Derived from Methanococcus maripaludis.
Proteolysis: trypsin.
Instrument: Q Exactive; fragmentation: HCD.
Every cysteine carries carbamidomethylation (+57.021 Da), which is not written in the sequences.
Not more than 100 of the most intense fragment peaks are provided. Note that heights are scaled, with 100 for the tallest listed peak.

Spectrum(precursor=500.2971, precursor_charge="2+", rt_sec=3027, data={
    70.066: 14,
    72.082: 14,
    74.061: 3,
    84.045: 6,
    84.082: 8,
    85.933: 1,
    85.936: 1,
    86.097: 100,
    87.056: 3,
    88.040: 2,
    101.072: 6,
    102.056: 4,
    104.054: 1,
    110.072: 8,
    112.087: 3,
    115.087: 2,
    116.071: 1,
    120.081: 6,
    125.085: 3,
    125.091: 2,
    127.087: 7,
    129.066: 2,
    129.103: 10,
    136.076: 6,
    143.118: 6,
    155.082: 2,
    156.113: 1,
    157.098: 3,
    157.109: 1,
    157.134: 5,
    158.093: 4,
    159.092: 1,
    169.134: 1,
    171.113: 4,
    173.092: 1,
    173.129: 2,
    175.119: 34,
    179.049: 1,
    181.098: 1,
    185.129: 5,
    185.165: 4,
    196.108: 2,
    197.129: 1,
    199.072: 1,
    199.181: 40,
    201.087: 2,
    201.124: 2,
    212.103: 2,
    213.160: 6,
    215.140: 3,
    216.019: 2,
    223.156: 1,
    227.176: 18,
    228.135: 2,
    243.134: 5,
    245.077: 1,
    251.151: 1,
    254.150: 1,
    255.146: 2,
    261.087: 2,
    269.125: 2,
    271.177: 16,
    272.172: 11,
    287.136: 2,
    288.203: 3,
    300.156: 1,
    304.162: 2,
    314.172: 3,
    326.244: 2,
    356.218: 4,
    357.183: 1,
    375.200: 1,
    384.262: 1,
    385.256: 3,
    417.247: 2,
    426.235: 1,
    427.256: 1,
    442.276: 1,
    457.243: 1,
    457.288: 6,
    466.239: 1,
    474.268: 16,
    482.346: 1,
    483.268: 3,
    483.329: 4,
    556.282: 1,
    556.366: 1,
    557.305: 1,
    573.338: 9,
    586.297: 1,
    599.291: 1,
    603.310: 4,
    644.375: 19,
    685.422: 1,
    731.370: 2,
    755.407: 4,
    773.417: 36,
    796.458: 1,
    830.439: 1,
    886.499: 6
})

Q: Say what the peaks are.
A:
* 175.119 = y1
* 304.162 = y2
* 417.247 = y3
* 474.268 = y4
* 573.338 = y5
* 644.375 = y6
* 773.417 = y7
* 886.499 = y8
* 227.176 = b2
* 356.218 = b3
* 427.256 = b4
* 157.109 = y1-H2O
* 158.093 = y1-NH3
* 287.136 = y2-NH3
* 457.243 = y4-NH3
* 755.407 = y7-H2O
* 199.181 = a2
* 129.103 = internal-VG-CO
* 143.118 = internal-AV-CO
* 157.098 = internal-VG
* 171.113 = internal-AV
* 173.092 = internal-EA-CO
* 201.087 = internal-EA
* 215.140 = internal-LE-CO
* 228.135 = internal-AVG
* 243.134 = internal-LE
* 300.156 = internal-EAV
* 314.172 = internal-LEA
* 72.082 = Imm-V
* 84.045 = Imm-E-H2O
* 86.097 = Imm-L/I
* 102.056 = Imm-E
* 112.087 = Imm-R-NH3

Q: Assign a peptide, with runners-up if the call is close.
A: ILEAVGLER, high

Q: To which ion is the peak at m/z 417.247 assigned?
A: The annotation at m/z 417.247 is y3, which stands for the last 3 residues (LER), charge 1+.